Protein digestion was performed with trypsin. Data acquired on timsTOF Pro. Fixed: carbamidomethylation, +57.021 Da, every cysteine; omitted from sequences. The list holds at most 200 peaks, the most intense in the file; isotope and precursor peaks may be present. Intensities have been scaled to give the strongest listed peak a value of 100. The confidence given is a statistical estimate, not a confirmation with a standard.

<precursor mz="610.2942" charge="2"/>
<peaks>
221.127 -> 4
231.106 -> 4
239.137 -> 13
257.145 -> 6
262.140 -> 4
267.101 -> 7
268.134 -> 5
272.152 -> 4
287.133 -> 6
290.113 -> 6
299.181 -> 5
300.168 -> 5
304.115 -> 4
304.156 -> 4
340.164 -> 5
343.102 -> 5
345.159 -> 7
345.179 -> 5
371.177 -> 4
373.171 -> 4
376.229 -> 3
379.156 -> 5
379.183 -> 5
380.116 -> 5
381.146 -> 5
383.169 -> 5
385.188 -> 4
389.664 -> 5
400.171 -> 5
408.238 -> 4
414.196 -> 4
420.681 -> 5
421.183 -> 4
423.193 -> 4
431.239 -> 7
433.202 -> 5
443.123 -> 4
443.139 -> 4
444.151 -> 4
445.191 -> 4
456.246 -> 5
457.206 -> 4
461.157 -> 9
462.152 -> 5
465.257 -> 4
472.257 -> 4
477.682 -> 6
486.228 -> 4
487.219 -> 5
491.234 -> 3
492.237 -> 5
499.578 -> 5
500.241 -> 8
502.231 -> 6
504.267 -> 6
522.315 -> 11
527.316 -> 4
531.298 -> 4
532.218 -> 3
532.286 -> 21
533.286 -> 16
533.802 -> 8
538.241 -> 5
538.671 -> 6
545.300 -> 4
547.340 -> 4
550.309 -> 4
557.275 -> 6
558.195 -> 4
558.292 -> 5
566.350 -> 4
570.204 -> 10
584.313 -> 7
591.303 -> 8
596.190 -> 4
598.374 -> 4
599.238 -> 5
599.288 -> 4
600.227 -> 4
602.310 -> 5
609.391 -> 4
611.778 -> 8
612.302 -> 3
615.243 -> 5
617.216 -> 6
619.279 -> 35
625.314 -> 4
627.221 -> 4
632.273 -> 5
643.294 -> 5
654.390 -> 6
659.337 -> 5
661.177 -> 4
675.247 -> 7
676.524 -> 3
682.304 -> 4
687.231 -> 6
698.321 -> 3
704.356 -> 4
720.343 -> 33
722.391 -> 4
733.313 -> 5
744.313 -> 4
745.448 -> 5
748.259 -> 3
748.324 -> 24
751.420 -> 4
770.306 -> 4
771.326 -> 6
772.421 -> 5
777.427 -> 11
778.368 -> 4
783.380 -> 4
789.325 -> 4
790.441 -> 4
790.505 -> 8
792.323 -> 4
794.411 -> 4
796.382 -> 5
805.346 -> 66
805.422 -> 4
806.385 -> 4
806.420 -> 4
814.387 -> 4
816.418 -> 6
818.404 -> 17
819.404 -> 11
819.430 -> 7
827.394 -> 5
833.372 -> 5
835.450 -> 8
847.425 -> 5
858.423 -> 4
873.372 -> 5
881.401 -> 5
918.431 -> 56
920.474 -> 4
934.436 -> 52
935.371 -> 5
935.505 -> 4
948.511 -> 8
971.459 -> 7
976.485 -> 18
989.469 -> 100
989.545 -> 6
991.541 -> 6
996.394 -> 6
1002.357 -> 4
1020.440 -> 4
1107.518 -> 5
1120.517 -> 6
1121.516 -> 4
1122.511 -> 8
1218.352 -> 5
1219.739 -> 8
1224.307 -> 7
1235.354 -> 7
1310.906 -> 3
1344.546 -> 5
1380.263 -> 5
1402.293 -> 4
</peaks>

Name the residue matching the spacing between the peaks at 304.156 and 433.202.
The gap equals 129.046 and corresponds to glutamate (E), which has a residue mass of 129.043.

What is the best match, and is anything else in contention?
VMALGEWEER (0.99)

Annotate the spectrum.
y2-NH3 287.133 | y2 304.156 | y3 433.202 | b5 472.257 | y8-H2O^2 486.228 | y4 619.279 | y5 748.324 | y6 805.346 | y7 918.431 | y8-H2O 971.459 | y8 989.469 | y9 1120.517 | y9 isotope 1121.516

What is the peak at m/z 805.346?
Peak m/z 805.346 -> y6: the last 6 residues (GEWEER), charge 1+.